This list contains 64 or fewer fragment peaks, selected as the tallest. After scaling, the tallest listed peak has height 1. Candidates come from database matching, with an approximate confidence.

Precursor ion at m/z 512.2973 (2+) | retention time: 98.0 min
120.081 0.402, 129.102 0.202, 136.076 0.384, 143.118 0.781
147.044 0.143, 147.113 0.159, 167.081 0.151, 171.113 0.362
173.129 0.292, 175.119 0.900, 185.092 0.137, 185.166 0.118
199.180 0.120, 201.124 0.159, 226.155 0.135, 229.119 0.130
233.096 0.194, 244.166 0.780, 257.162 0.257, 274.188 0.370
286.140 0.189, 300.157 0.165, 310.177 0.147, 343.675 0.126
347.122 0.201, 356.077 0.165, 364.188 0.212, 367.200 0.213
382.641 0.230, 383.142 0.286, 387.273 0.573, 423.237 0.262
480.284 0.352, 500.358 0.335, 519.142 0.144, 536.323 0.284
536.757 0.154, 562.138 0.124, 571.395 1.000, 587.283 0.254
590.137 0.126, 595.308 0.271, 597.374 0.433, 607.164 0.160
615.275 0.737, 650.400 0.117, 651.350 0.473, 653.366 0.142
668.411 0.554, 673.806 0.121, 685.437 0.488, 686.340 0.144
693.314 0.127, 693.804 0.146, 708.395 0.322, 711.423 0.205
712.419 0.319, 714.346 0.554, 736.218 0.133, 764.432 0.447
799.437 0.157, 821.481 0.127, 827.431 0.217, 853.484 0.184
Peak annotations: {"120.081": "immonium F", "129.102": "y(1)-H2O", "136.076": "immonium Y", "143.118": "a(2)", "147.113": "y(1)", "171.113": "b(2)", "226.155": "y(2)-H2O", "244.166": "y(2)", "653.366": "y(5)", "853.484": "y(7)"}
Best hit: GLSLYFVPK 98%
Molecular formula: C51H78N10O12
Calculated mass: 1022.5801 Da
Precursor error: -0.0 ppm
Matched intensity: 19%
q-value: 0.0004
Observed mass: 1022.580 Da
Residues the ladder does not order: G1-L2, S3-L4, Y5-V7
Probably co-isolated: VDRDEVLLDIGYK, 3+, precursor 512.28. Ions: y(2) 310.177, y(3) 367.200, y(4) 480.284, y(5) 595.308, b(5) 615.275, y(6) 708.395, b(6) 714.346, y(7) 821.481, b(7) 827.431

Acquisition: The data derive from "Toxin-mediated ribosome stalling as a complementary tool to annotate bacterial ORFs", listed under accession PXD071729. The sample analysed here came from Mycobacterium tuberculosis H37Rv. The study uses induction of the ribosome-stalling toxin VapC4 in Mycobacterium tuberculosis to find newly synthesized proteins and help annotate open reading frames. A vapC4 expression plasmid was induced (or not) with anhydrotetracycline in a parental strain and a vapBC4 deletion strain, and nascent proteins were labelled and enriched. The proteins underwent trypsin digestion. These spectra were measured on Orbitrap Eclipse.